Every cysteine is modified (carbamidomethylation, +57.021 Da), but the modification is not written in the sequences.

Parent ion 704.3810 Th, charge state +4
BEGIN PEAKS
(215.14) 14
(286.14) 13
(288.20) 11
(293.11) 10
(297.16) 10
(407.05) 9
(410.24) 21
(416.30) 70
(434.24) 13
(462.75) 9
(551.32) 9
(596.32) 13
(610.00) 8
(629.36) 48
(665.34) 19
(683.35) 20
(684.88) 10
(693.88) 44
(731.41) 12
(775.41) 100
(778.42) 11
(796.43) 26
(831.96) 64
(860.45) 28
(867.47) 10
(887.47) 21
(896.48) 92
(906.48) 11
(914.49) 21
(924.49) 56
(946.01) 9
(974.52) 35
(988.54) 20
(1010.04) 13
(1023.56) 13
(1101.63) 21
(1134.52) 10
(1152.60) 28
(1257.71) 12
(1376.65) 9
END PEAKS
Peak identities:
m/z 416.30: y3
m/z 731.41: y6
m/z 860.45: y7
m/z 988.54: y8
m/z 1101.63: y9
m/z 551.32: y9^2+
m/z 1257.71: y11
m/z 629.36: y11^2+
m/z 693.88: y12^2+
m/z 775.41: y13^2+
m/z 831.96: y14^2+
m/z 896.48: y15^2+
m/z 946.01: y16^2+
m/z 974.52: y17^2+
m/z 1010.04: y18^2+
m/z 906.48: y24^3+
m/z 596.32: b5
m/z 683.35: b6
m/z 796.43: b7
m/z 867.47: b8
m/z 924.49: b9
m/z 1023.56: b10
m/z 1152.60: b11
m/z 684.88: y12-18^2+
m/z 887.47: y15-18^2+
m/z 665.34: b6-18
m/z 778.42: b7-18
m/z 286.14: int(GVE)
m/z 293.11: int(YE)
First choice: PWQALSLAGVEIYEGVLKEEADIRK
Confidence: 65%
Not ruled out: WPQALSLAGVEIYEGVLKEEADIRK (prob. 5%)
These differ by one swap of neighbours.
Precursor neutral mass: 2813.495 Da

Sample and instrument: Organism(s): Cupriavidus necator H16. Recorded for this sample: strain: H16 (DSM 428); genome: GCA_000009285.2; material: whole cells; setting: chemostat steady state; medium: minimal medium, ammonium limitation (fructose carbon source); dilution rate: 0.20 per hour. Digestion of the proteins employed trypsin. These are HCD spectra acquired on Q Exactive HF.